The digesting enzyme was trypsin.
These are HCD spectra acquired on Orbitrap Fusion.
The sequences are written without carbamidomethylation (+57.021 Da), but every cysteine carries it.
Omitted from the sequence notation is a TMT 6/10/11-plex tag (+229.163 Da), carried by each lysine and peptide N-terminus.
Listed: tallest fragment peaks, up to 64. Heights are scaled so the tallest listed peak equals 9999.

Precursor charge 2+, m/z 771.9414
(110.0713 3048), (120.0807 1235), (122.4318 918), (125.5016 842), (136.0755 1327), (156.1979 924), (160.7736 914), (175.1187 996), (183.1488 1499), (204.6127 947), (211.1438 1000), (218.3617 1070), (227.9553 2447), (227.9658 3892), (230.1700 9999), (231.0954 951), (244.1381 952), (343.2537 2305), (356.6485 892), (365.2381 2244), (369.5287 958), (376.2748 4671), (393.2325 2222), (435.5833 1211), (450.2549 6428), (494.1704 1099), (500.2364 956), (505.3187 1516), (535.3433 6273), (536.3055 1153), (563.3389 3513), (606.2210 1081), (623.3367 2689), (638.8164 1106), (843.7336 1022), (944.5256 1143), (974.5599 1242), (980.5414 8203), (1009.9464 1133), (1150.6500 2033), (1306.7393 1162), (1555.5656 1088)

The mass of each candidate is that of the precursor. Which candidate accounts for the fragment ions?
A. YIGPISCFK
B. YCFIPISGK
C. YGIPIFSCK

Choose C, YGIPIFSCK. Matched b and y ions: 5 for A, 3 for B and 8 for C.

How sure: 99%
Interpreted peaks:
376.2748  y(1)
536.3055  y(2)
623.3367  y(3)
980.5414  y(6)
1150.6500  y(8)
393.2325  b(1)
450.2549  b(2)
563.3389  b(3)
365.2381  a(1)
535.3433  a(3)
183.1488  IP-CO internal
211.1438  IP internal
120.0807  immonium F
136.0755  immonium Y
230.1700  whole tag